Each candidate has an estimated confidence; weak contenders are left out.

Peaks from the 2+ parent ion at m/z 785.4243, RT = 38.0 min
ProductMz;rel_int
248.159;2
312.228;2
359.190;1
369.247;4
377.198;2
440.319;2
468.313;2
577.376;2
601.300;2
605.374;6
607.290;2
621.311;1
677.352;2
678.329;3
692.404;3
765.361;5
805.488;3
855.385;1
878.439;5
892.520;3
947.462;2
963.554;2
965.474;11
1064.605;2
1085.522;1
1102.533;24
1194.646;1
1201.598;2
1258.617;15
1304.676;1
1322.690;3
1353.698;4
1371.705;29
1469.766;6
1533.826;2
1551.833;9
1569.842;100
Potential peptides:
  VVLGVHSLSATEETK (confidence 99%)
Modifications: none | Chemical formula: C68H116N18O24 | Theoretical neutral mass: 1568.8410 Da | Precursor mass error: -4.4 ppm | Backbone bonds with an ion: 12 of 14 | Protein: trypsin (cfd, A0A8D0A004) | Precursor neutral mass: 1568.834 Da | Order taken from the database: T14-K15
Fragment matches: y2 at 248.159 | y3 at 377.198 | y5 at 607.290 | y6 at 678.329 | y7 at 765.361 | y8 at 878.439 | y9 at 965.474 | y10 at 1102.533 | y11 at 1201.598 | y11²⁺ at 601.300 | y12 at 1258.617 | y13 at 1371.705 | b3 at 312.228 | b4 at 369.247 | b5 at 468.313 | b6 at 605.374 | b7 at 692.404 | b8 at 805.488 | b9 at 892.520 | b10 at 963.554 | b11 at 1064.605 | b13 at 1322.690 | y3-H2O at 359.190 | y9-H2O at 947.462 | y13-H2O at 1353.698 | y13-H2O²⁺ at 677.352 | b13-H2O at 1304.676 | a5 at 440.319 | a6 at 577.376 | precursor at 1569.842

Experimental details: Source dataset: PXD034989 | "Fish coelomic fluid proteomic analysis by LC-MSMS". Protein digestion was performed with trypsin. Instrument for these spectra: timsTOF Pro.